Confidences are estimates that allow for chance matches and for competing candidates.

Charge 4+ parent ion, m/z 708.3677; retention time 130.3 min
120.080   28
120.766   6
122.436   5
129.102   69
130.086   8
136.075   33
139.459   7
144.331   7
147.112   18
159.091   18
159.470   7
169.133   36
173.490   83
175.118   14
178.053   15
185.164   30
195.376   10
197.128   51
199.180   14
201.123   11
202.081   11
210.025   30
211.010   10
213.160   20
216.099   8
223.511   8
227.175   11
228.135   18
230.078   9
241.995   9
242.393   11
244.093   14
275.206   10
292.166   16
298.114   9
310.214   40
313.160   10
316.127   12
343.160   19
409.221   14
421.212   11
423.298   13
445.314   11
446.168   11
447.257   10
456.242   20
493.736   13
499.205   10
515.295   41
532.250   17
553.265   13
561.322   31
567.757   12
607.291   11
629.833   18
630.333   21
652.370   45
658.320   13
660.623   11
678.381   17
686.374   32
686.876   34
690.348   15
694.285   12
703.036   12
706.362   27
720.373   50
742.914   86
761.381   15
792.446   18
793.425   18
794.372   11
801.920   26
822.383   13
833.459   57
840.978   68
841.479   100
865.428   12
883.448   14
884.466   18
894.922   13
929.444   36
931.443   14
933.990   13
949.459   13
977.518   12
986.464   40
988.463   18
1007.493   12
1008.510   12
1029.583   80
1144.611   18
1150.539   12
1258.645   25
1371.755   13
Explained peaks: 129.102 y1-H2O; 130.086 y1-NH3; 136.075 immonium Y; 147.112 y1; 159.091 immonium W; 275.206 y2; 292.166 b2; 310.214 internal PVL; 421.212 b3; 423.298 internal PVLL; 445.314 y4; 515.295 y9++; 532.250 b8++; 607.291 b4; 629.833 y11++; 630.333 y11++ M+1; 652.370 internal PVLLND; 686.374 y12++; 686.876 y12++ M+1; 706.362 b5; 720.373 y6; 742.914 y13++; 792.446 y14++; 833.459 y7; 840.978 y15++; 841.479 y15++ M+1; 931.443 b7-H2O; 949.459 b7; 1029.583 y9; 1144.611 y10; 1258.645 y11; 1371.755 y12
Candidate peptides:
1. YKEWVDQNSPVLLNDPVLC(cam)DVAKK: confident
Theoretical neutral mass: 2829.4371 Da
Mass error: +1.6 ppm
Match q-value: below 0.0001
Protein match: Aldo-keto reductase family 1 member C13 (Akr1c13, Q8VC28)
Position in protein: 224-247
Organism: Mus musculus
Observed mass: 2829.442 Da
Order not fixed by the main ion series: Y1-K2, D6-Q7, P16-V17, C19-D20, V21-A22

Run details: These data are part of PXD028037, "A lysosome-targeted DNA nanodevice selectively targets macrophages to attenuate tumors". The analysed material came from Mus musculus. Proteolysis: trypsin. Instrument = Orbitrap Fusion Lumos; fragmentation = HCD.